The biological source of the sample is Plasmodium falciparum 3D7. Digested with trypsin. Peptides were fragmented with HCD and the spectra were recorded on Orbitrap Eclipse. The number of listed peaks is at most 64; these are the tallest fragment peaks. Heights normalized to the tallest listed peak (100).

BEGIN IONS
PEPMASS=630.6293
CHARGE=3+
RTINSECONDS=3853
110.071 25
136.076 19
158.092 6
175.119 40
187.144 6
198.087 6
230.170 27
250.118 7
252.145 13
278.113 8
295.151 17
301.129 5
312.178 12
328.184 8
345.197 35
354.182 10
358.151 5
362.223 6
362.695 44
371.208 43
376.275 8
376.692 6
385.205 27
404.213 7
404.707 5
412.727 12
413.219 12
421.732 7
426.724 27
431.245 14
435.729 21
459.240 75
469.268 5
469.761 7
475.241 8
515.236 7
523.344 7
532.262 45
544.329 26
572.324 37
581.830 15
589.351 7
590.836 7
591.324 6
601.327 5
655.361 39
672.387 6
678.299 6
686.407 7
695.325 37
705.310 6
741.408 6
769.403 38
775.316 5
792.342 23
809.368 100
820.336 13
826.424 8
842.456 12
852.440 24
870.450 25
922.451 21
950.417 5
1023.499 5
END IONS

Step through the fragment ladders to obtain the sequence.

The precursor is at m/z 630.6293, its charge is 3+, and its neutral mass is 1888.866 Da.

From the C-terminus, the y series, with water plus one proton (19.018) as its origin:
y1 175.119: +156.101 = R
y2 312.178: +137.059 = H
y3 475.241: +163.063 = Y
y4 532.262: +57.021 = G
y5 695.325: +163.063 = Y
y6 809.368: +114.043 = N
y7 922.451: +113.083 = L/I
y8 1023.499: +101.048 = T
Intact peptide (MH+) less the final y ion: 866.37 = a stretch of undetermined residues

b series | from N-terminus | start H+ (1.007):
b1 345.197: +344.190 = D with the terminal +229.16
b2 459.240: +114.043 = N
b3 572.324: +113.084 = L/I

From b 572.324, y 1023.499 and the neutral mass: 295.06 = a stretch of undetermined residues

Sequence with mass gaps: [TMT6plex]-DNL<gap 295.06>TLNYGYHR. L = Leu or Ile.

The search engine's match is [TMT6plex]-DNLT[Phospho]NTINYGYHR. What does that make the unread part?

295.06 = T[Phospho]N (calculated 295.057)
The peptide's calculated mass is 1888.867 Da.

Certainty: 99%
Ion assignments: 809.37 [y6] | 459.24 [b2] | 532.26 [y4] | 175.12 [y1] | 655.36 [b4-98] | 769.40 [b5-98] | 695.33 [y5] | 572.32 [b3] | 345.20 [b1] | 230.17 [intact tag] | 544.33 [a3] | 870.45 [b6-98] | 110.07 [Imm-H] | 792.34 [y6-17] | 922.45 [y7] | 136.08 [Imm-Y] | 295.15 [y2-17] | 431.25 [a2] | 312.18 [y2] | 278.11 [int NY] | 475.24 [y3] | 515.24 [y4-17] | 250.12 [int NY-28] | 158.09 [y1-17] | 678.30 [y5-17] | 950.42 [b6-18] | 301.13 [int YH] | 1023.50 [y8] | 358.15 [int GYH]